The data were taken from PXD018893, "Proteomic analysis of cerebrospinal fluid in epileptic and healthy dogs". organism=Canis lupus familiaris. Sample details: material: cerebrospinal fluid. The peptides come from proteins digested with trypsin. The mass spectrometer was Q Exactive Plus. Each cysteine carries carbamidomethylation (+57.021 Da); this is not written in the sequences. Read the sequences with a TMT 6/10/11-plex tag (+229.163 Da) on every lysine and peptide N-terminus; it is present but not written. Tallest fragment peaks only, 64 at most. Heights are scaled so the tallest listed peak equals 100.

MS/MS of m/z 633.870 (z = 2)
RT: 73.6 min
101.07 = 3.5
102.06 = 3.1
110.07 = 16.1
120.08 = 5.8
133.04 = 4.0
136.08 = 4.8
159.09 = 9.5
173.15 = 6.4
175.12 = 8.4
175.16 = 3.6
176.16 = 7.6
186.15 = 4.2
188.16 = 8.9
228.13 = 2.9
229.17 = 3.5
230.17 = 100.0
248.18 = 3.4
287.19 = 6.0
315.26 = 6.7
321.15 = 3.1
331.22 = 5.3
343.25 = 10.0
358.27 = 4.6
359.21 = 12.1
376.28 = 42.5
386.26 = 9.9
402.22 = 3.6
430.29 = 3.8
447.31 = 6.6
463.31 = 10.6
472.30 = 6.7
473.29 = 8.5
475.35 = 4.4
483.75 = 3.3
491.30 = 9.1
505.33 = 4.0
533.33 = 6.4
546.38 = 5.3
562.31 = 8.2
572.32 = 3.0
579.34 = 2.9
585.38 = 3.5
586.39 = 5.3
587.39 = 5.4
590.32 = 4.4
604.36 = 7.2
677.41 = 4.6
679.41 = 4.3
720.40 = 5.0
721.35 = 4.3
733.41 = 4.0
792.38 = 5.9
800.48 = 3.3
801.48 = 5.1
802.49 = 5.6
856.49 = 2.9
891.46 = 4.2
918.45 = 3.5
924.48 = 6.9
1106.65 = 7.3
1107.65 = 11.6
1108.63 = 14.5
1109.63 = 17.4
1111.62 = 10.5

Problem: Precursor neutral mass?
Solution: Using (m/z − 1.00728) × 2, the mass is 1265.725 Da.

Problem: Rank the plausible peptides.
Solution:
1) LSCMAVK | 99%

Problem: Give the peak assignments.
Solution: tag ion at 230.17, y1 at 376.28, b1 at 343.25, y6 at 924.48, a1 at 315.26, y3 at 546.38, y1-H2O at 358.27, y4 at 677.41, b3 at 590.32, b4 at 721.35, b6 at 891.46, immonium C(cam) at 133.04, b2 at 430.29

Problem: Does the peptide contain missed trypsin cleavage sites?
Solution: Missed cleavages: none.

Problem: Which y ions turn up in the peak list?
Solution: y1, y3, y4 and y6.